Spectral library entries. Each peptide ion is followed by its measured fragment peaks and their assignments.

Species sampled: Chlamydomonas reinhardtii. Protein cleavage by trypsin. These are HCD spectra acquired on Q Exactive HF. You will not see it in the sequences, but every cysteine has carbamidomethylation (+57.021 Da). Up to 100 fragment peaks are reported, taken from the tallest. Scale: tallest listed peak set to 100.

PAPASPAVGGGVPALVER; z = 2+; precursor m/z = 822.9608
119.056[6.42]
120.081[15.74]
129.102[19.66]
130.086[7.03]
136.076[23.30]
138.055[12.53]
141.102[37.26] a2
147.113[20.21]
159.092[7.73]
169.097[100.00] b2
175.119[68.94] y1
185.093[11.70] internal-SP
192.457[7.95]
195.114[8.96]
201.123[8.25]
204.087[10.71]
211.172[7.83]
216.098[10.55]
226.120[8.50]
238.119[28.17] internal-PAS-H2O
242.149[9.83]
243.133[9.68]
255.146[8.61]
256.129[76.69] internal-PAS
262.119[7.34]
266.149[8.15] b3
274.120[15.75]
282.179[6.86] internal-PAL
298.322[7.16]
313.917[7.33]
325.189[7.76] internal-PAVG
396.229[10.80]
411.238[9.57]
424.218[8.78] b5
684.411[21.93]
806.391[12.39]
897.524[14.51]
954.540[45.60] y10
1053.605[29.93] y11
1124.641[15.21] y12
1221.693[55.87] y13
1253.462[9.31]
1327.237[9.81]
1553.717[10.01]
Conf.: confident, 99%

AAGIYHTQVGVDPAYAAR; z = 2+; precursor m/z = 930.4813
128.237[3.77]
128.249[4.36]
129.103[8.66]
131.346[4.79]
133.086[3.91]
136.076[27.10] Imm-Y
136.085[4.97]
141.102[4.94] internal-PA-CO
143.081[8.60] b2
143.118[11.28]
147.113[6.89]
158.092[10.21] y1-NH3
169.097[11.03] internal-PA
175.119[41.73] y1
183.112[4.20]
183.148[5.19]
195.088[4.79]
200.087[4.16]
200.102[22.05] b3
201.123[6.19]
212.103[4.69]
215.137[4.97]
216.099[5.58]
233.131[3.96]
239.114[12.86] internal-HT
272.172[5.14]
273.135[6.75] internal-YH-CO
285.191[10.27]
301.130[20.02] internal-YH
317.192[4.79] y3
318.142[4.47]
329.183[4.60] internal-TQV
332.159[7.41] internal-PAY
358.174[4.84]
368.195[4.32]
378.200[6.89]
403.185[4.90]
405.217[5.16]
459.222[5.75]
648.347[100.00] y6
665.237[5.25]
738.183[5.65]
865.962[5.88]
913.486[9.85]
919.467[9.65] y9
1018.540[9.87] y10
1026.862[5.15]
1146.600[6.48] y11
1247.644[12.19] y12
1412.746[5.46]
1633.219[6.88]
Conf.: confident, 99%